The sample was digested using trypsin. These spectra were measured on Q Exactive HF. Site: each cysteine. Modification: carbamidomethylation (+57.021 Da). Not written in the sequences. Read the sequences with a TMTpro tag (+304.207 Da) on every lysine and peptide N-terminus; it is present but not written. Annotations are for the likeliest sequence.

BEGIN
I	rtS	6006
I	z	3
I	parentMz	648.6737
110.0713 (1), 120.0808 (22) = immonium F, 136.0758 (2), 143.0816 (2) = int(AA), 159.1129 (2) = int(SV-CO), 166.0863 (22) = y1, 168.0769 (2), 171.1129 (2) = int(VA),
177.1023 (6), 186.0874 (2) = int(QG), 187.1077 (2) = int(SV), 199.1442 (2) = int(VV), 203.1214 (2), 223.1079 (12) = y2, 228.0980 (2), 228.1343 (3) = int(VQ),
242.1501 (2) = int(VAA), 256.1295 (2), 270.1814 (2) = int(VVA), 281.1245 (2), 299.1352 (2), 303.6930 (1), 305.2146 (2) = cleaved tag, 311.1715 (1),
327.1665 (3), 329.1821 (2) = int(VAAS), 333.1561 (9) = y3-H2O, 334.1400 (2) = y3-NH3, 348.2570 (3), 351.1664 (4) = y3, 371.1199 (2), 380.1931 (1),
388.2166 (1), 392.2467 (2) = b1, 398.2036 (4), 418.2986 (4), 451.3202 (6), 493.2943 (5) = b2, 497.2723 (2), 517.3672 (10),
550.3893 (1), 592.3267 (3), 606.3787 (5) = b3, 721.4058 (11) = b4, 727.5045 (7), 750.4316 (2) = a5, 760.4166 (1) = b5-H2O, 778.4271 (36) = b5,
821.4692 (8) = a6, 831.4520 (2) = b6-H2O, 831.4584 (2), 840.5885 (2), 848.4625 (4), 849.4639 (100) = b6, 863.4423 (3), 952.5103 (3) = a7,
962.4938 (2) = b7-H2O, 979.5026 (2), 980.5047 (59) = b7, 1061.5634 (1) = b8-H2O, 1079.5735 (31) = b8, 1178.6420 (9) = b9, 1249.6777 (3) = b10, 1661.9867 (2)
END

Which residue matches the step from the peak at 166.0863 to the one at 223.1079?
With a residue mass of 57.0215, glycine (G) matches the gap of 57.0216.

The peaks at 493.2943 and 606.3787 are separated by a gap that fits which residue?
Taking the difference yields 113.0844, in agreement with leucine or isoleucine (L/I), residue mass 113.0841.

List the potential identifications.
#1 STLDGAMVVAASSVQGF (prob. 99%)

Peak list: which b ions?
b1, b2, b3, b4, b5, b6, b7, b8, b9 and b10.